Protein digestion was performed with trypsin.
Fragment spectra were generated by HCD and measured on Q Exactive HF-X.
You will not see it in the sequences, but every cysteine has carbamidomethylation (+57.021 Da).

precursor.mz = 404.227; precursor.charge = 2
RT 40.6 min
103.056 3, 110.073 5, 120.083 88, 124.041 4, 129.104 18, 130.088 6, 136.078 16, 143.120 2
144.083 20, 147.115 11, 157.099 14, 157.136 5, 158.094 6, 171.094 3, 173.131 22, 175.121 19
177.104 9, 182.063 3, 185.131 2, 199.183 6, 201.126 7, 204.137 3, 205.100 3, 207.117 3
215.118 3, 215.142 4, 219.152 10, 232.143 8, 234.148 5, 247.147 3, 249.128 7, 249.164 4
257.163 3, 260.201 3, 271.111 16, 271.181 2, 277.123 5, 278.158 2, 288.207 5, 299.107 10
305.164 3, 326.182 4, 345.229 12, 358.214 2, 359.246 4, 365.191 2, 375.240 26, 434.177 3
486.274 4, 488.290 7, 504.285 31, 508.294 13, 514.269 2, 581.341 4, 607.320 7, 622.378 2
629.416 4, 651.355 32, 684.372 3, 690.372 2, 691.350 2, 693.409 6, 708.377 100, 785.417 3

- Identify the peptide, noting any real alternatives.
  VGFESLR (prob. 0.99)

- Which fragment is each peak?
  m/z 708.377: y6
m/z 120.083: imm(F)
m/z 651.355: y5
m/z 504.285: y4
m/z 375.240: y3
m/z 173.131: internal-SL-CO
m/z 175.121: y1
m/z 129.104: a2
m/z 157.099: b2
m/z 177.104: internal-GF-CO
m/z 201.126: internal-SL
m/z 249.128: internal-FE-CO
m/z 158.094: y1-NH3
m/z 277.123: internal-FE
m/z 288.207: y2
m/z 326.182: y5++
m/z 486.274: y4-H2O
m/z 205.100: internal-GF
m/z 691.350: y6-NH3
m/z 358.214: y3-NH3
m/z 690.372: y6-H2O
m/z 271.181: y2-NH3

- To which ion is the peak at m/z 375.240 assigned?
  At m/z 375.240 the ion is y3, which denotes the last 3 residues (SLR), charge 1+.

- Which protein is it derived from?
  CvfD/Ygs/GSP13 family RNA-binding post-transcriptional regulator (RAK27_00020, A0AAW9JR50, Carnobacterium maltaromaticum), residues 100 to 106.

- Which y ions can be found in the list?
  y1, y2, y3, y4, y5 and y6.

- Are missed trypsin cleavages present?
  Count: 0.